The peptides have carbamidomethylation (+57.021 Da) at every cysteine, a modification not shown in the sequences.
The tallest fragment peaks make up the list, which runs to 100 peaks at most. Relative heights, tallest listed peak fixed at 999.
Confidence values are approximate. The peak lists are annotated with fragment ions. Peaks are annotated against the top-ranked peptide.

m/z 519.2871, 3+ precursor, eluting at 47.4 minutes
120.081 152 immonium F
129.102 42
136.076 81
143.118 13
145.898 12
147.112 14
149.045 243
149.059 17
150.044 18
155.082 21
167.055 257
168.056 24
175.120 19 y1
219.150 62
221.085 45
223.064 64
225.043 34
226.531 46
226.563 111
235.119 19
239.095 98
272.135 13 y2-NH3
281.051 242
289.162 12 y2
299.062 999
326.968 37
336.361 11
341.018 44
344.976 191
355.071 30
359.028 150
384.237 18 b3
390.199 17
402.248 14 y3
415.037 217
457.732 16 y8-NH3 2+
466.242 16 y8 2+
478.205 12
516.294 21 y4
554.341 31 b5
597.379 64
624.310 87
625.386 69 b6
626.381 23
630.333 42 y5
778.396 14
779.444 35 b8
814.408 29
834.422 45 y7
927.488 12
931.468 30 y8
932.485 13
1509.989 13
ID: RLNIGAPGFNNLNR
Certainty: good
PTMs: none
Molecular formula: C67H110N24O19
Precursor mass error: +1.0 ppm
Backbone bonds with an ion: 10 of 13
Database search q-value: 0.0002
Residues whose order the peaks leave open: R1-N3, I4-G5

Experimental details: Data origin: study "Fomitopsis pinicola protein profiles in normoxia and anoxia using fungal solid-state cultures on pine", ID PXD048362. Species of origin: Fomitopsis pinicola. The protease here was trypsin. Instrument for these spectra: Orbitrap Exploris 480.